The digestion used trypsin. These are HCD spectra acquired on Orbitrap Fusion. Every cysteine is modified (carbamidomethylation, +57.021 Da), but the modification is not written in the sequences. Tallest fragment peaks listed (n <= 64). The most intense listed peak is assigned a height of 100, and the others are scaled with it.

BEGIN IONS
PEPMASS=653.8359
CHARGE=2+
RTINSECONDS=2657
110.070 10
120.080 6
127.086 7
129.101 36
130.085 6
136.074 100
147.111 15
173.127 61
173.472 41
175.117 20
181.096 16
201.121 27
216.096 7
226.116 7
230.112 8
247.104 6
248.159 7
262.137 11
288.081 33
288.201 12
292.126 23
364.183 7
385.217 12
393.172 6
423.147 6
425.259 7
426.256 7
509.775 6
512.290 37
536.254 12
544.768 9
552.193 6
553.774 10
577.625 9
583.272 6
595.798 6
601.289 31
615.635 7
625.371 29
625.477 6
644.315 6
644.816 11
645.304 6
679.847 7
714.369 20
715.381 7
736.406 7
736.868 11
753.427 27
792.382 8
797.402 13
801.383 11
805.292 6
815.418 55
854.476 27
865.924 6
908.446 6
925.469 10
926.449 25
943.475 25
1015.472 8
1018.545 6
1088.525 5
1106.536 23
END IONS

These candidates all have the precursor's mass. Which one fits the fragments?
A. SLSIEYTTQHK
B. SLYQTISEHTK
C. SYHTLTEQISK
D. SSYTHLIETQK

Choice B (SLYQTISEHTK).

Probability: 0.99
Matched peaks: y1 (147.111); y2 (248.159); y3 (385.217); y5 (601.289); y6 (714.369); y7 (815.418); y8 (943.475); y9 (1106.536); y9++ (553.774); b2 (201.121); b3 (364.183); y1-H2O (129.101); y1-NH3 (130.085); y5-H2O (583.272); y7-H2O (797.402); y8-H2O (925.469); y8-NH3 (926.449); y9-H2O (1088.525); y9-H2O++ (544.768); a2 (173.127); internal QT (230.112); internal YQ (292.126); internal YQT (393.172); imm(H) (110.070); imm(Y) (136.074)